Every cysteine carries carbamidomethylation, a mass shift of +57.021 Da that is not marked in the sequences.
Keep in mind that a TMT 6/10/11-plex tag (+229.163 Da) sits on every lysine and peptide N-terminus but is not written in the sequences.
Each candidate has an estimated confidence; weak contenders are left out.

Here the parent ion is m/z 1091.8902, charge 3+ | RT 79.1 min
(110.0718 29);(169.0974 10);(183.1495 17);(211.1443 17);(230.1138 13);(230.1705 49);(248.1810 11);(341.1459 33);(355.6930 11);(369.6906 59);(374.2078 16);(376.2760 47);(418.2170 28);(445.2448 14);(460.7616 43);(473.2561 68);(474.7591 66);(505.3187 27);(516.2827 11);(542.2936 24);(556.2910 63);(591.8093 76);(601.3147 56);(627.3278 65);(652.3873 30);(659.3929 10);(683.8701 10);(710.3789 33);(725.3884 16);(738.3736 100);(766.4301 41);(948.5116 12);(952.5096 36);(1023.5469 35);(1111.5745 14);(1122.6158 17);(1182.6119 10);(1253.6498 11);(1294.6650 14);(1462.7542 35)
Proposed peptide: GADQHPLYAALTQTDPAGDVAWNFEK [0.99]
PTMs: only the fixed ones
Elemental formula: C142[13C]8H223N35[15N]2O45
Monoisotopic mass: 3272.6508 Da
Precursor error: -0.6 ppm
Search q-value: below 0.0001
Taxon: Synechococcus elongatus
Observed mass: 3272.649 Da
Residues whose order the peaks leave open: G1-D3, T12-D15, P16-A17, G18-D19
Fragment matches:
(110.0718 29) <Imm-H>;(169.0974 10) <internal PA>;(183.1495 17) <internal PL-CO>;(211.1443 17) <internal PL>;(230.1138 13) <internal TQ>;(230.1705 49) <cleaved tag>;(248.1810 11) <n/a>;(341.1459 33) <internal DPAG>;(355.6930 11) <n/a>;(369.6906 59) <b5++>;(374.2078 16) <internal PLY>;(376.2760 47) <y1>;(418.2170 28) <b6++>;(445.2448 14) <internal PLYA>;(460.7616 43) <n/a>;(473.2561 68) <b3>;(474.7591 66) <b7++>;(505.3187 27) <y2>;(516.2827 11) <internal PLYAA>;(542.2936 24) <n/a>;(556.2910 63) <b8++>;(591.8093 76) <b9++>;(601.3147 56) <b4>;(627.3278 65) <b10++>;(652.3873 30) <y3>;(659.3929 10) <n/a>;(683.8701 10) <b11++>;(710.3789 33) <a5>;(725.3884 16) <b12-H2O++>;(738.3736 100) <b5>;(766.4301 41) <y4>;(948.5116 12) <b7>;(952.5096 36) <y5>;(1023.5469 35) <y6>;(1111.5745 14) <b8>;(1122.6158 17) <y7>;(1182.6119 10) <b9>;(1253.6498 11) <b10>;(1294.6650 14) <y9>;(1462.7542 35) <y11>

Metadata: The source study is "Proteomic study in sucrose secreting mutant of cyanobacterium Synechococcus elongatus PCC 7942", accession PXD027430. Organism of origin: Synechococcus elongatus PCC 7942 = FACHB-805. The sample was digested using trypsin. Acquisition instrument: Q Exactive HF.